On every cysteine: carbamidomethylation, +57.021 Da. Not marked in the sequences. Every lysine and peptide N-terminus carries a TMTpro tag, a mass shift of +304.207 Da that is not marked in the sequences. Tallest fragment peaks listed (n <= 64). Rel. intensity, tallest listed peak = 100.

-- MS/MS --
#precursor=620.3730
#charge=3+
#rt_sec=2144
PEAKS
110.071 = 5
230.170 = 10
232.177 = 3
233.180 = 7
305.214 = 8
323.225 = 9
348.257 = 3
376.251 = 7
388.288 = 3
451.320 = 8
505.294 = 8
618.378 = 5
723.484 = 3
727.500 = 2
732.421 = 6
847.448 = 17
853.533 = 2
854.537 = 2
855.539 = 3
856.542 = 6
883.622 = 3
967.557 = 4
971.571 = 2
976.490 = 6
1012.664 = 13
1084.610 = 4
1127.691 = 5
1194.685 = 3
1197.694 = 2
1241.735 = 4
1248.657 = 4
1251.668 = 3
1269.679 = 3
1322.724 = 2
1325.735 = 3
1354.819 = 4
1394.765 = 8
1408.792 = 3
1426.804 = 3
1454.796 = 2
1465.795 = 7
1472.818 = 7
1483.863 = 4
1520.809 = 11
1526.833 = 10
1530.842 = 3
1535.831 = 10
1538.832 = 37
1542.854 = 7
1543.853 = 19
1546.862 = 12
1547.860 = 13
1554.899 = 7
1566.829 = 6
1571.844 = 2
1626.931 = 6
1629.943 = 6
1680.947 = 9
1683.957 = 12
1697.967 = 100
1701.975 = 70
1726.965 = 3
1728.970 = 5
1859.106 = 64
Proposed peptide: AELNN(+0.98)EKK, probability 99%
Modified residues: deamidation on N5; Molecular formula: C63[13C]21H142N14[15N]6O25; Precursor error: -0.5 ppm; Matched intensity: 27%; Bonds covered: 7 of 7; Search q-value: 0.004; Protein match: AP-2 complex subunit beta (Ap2b1, P62944); Residues: 20-27; Taxon: Rattus norvegicus; Neutral mass: 1858.097 Da; Order taken from the database: none
Peak annotations: 305.214 (whole tag) | 348.257 (a1) | 376.251 (b1) | 451.320 (y1) | 505.294 (b2) | 618.378 (b3) | 732.421 (b4) | 847.448 (b5) | 883.622 (y2) | 976.490 (b6) | 1012.664 (y3) | 1127.691 (y4) | 1241.735 (y5) | 1354.819 (y6) | 1408.792 (b7) | 1483.863 (y7) | 1859.106 (prec)

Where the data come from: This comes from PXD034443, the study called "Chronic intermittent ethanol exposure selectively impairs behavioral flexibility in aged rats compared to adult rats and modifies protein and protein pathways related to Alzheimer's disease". Source species: Rattus norvegicus. Experimental condition: material: hippocampus; time: aged (70 weeks old at start); tmt mix: ethanol gavage and water gavage rats; fraction: 24. The digesting enzyme was trypsin. Measurements were performed with Q Exactive HF as the instrument.